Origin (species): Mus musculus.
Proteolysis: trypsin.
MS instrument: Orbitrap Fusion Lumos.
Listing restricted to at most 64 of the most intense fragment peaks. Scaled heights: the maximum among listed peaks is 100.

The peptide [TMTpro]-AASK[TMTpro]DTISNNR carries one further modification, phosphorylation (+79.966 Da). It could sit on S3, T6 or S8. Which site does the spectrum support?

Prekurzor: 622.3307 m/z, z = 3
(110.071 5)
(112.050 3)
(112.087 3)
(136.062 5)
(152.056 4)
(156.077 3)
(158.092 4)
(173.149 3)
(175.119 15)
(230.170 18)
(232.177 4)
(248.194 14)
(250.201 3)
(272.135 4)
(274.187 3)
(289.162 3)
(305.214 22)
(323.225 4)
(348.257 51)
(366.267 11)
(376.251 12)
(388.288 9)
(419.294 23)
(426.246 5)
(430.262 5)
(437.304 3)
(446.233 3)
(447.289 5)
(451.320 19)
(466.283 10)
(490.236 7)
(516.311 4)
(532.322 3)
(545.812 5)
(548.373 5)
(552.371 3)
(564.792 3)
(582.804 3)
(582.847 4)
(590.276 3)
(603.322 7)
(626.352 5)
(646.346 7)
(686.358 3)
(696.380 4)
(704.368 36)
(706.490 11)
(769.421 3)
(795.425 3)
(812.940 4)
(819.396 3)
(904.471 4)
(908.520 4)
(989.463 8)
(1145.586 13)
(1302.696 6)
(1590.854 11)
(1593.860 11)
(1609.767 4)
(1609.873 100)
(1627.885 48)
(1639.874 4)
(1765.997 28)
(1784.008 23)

The signal assigned to y8^2 at 626.352, y6 at 704.368 and y7 at 819.396 is compatible with S3 and not with T6. The ions y4 at 490.236, y5 at 603.322 and y6 at 704.368 fit S3 and not S8. It sits on S3: [TMTpro]-AAS[Phospho]K[TMTpro]DTISNNR.

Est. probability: 99%
Peaks accounted for: 348.257 [a1] | 704.368 [y6] | 419.294 [a2] | 305.214 [tag ion] | 175.119 [y1] | 376.251 [b1] | 490.236 [y4] | 603.322 [y5] | 626.352 [y8^2] | 447.289 [b2] | 272.135 [y2-NH3] | 696.380 [y10-H3PO4^2] | 516.311 [b3-H3PO4] | 158.092 [y1-NH3] | 582.847 [b6-H3PO4^2] | 686.358 [y6-H2O] | 819.396 [y7] | 532.322 [b5-H3PO4^2] | 112.087 [imm R-NH3] | 289.162 [y2]